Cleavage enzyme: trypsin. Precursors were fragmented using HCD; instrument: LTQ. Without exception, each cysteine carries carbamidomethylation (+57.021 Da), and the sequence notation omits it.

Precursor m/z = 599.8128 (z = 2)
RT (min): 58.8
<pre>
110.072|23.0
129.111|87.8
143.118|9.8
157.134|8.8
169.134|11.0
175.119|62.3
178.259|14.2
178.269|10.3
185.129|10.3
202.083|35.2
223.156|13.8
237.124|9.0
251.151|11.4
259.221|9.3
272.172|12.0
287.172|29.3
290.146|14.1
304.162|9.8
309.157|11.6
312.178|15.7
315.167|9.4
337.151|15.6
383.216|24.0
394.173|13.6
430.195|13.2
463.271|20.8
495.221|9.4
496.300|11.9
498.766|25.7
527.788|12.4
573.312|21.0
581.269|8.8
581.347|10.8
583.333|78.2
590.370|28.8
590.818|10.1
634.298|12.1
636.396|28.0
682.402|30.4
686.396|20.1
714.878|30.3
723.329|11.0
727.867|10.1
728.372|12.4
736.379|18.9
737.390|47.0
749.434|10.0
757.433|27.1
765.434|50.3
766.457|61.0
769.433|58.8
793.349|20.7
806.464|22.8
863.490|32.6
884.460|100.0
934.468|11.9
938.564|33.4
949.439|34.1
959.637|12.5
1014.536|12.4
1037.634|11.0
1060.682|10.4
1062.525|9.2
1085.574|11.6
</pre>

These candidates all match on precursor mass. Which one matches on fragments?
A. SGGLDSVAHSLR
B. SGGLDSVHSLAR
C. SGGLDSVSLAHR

Candidate C. Compare the matched b and y ions: 9 for A, 9 for B and 12 for C.

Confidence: almost certain, 99%
Ions assigned: 110.072 [immonium H] | 175.119 [y1] | 202.083 [b3] | 287.172 [a4] | 312.178 [y2] | 315.167 [b4] | 383.216 [y3] | 430.195 [b5] | 496.300 [y4] | 527.788 [y10^2+] | 583.333 [y5] | 682.402 [y6] | 769.433 [y7] | 884.460 [y8]